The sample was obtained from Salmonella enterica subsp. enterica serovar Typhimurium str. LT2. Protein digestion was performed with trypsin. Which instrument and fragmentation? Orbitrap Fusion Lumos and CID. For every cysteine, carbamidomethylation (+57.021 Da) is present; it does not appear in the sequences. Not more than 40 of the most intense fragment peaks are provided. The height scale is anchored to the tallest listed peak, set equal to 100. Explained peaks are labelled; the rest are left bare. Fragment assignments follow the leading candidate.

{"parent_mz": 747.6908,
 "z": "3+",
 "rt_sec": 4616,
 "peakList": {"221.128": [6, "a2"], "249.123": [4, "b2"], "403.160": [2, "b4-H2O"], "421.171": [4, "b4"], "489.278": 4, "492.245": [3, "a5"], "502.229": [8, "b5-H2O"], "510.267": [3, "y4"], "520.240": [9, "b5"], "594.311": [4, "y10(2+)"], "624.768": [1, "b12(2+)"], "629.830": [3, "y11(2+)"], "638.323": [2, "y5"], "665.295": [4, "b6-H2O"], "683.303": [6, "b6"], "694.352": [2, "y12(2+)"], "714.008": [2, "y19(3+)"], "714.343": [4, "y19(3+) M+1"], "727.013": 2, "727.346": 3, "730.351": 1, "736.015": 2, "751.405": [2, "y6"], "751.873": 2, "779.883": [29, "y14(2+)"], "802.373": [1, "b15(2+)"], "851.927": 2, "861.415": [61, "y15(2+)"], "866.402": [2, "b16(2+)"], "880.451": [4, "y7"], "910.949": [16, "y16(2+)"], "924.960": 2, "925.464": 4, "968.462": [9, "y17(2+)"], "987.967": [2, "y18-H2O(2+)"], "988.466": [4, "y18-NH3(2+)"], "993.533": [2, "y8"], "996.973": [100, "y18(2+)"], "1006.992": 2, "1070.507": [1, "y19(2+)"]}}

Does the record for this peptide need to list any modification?
No.

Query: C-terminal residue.
Arginine, written R.

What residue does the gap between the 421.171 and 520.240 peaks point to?
Measured gap 99.069 versus residue mass 99.068: a match to valine (V).

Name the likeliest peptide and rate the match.
TFGDVYGNEAGHIELQYTAR, 99%